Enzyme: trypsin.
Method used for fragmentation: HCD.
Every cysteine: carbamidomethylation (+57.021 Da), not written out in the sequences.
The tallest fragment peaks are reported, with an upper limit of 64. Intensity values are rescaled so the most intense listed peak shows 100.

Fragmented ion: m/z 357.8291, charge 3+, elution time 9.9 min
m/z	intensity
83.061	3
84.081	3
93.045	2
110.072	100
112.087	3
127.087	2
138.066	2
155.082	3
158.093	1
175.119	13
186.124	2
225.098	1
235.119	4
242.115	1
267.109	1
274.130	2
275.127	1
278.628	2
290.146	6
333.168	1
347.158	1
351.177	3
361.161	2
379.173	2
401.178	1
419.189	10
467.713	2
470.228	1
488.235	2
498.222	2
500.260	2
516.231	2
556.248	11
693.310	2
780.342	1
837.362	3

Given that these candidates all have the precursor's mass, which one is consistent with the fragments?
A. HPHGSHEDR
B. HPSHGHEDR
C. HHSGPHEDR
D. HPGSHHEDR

Answer: D, HPGSHHEDR. Totals of matched b and y ions: 9 for A, 9 for B, 9 for C and 13 for D.

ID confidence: 99%
Ions assigned: 110.07: immonium H, 112.09: immonium R-NH3, 127.09: internal PG-CO, 155.08: internal PG, 158.09: y1-NH3, 175.12: y1, 225.10: internal SH, 235.12: b2, 242.12: internal PGS, 267.11: internal HE, 274.13: b3-H2O, 275.13: internal HH, 278.63: y4^2, 290.15: y2, 347.16: y5^2, 351.18: a4, 361.16: b4-H2O, 379.17: b4, 401.18: y3-H2O, 419.19: y3, 467.71: y8^2, 488.24: a5, 498.22: b5-H2O, 516.23: b5, 556.25: y4, 693.31: y5, 780.34: y6, 837.36: y7